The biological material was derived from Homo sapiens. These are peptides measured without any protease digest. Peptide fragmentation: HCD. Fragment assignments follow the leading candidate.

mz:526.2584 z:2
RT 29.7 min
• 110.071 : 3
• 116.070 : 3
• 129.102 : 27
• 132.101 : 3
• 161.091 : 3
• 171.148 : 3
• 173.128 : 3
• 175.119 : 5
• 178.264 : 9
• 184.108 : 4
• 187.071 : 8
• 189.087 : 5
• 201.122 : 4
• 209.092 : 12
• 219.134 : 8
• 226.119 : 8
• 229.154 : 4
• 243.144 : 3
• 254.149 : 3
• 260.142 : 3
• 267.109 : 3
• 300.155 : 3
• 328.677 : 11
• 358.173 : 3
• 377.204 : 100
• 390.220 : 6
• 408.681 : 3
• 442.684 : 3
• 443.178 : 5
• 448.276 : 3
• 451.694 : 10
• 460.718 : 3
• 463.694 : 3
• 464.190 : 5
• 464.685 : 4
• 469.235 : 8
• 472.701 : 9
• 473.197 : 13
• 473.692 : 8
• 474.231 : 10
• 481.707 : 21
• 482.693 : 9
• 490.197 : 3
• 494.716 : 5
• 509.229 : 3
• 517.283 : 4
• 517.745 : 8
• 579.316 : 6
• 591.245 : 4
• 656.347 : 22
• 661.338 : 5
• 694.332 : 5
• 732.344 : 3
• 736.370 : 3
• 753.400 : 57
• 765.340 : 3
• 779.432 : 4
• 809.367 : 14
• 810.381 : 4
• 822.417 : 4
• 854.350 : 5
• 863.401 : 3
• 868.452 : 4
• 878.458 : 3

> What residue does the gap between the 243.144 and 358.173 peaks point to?
Here the gap is 115.029, a match for aspartate (D) with its residue mass of 115.027.

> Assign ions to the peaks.
  132.10 y(1)
  201.12 y(2)-H2O
  219.13 y(2)
  226.12 b(2)-NH3
  243.14 b(2)
  358.17 b(3)
  408.68 b(7)-NH3++
  448.28 y(4)
  469.24 y(8)++
  473.20 b(4)
  517.75 precursor-NH3++
  579.32 y(5)
  694.33 y(6)
  809.37 y(7)

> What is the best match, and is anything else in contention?
NKDDMKTSL
Confidence in the match: 0.99
Alternatives: -

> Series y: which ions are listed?
y1, y2, y4, y5, y6, y7 and y8.

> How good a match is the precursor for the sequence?
Calculated m/z: 526.2581; error: +0.7 ppm.

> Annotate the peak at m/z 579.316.
m/z 579.316 is identified as y(5), representing the last 5 residues (MKTSL), charge 1+.

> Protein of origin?
Mitochondrial carrier homolog 1 (MTCH1, Q9NZJ7), residues 183 to 191.